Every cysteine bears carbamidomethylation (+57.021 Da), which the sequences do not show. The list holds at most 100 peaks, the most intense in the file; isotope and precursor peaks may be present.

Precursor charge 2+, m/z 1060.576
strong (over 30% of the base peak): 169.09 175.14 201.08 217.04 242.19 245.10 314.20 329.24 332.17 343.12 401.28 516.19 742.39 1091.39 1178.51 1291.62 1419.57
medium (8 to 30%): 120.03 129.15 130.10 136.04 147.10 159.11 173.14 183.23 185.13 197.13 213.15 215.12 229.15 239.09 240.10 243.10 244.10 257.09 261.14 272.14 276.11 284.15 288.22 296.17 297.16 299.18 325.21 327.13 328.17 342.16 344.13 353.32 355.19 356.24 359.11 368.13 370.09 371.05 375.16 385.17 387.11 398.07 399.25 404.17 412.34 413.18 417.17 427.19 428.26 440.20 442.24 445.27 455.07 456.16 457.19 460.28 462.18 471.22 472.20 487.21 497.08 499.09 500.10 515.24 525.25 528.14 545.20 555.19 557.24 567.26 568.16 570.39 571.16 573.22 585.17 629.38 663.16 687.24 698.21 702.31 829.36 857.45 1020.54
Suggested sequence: LMSLQQGAISAYDLLDLLR (prob. 99%)
Mods: none; Backbone bonds with an ion: 16 of 18; Neutral mass: 2119.137 Da
Assignments: 136.04 = imm. Y, 175.14 = y1, 217.04 = a2, 245.10 = b2, 288.22 = y2, 332.17 = b3, 401.28 = y3, 417.17 = a4, 427.19 = b4-H2O, 445.27 = b4, 516.19 = y4, 545.20 = a5, 555.19 = b5-H2O, 573.22 = b5, 629.38 = y5, 742.39 = y6, 829.36 = b8, 857.45 = y7, 1020.54 = y8, 1091.39 = y9, 1178.51 = y10, 1291.62 = y11, 1419.57 = y13

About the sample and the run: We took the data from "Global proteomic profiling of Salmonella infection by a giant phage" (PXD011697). Sample: Salmonella phage SPN3US. Recorded for this sample: material: cells; medium: M9CA medium with glucose. enzyme=trypsin. Mass spectrometer: Orbitrap Fusion Lumos. Low-resolution MS/MS; allow 0.5 m/z on fragment masses.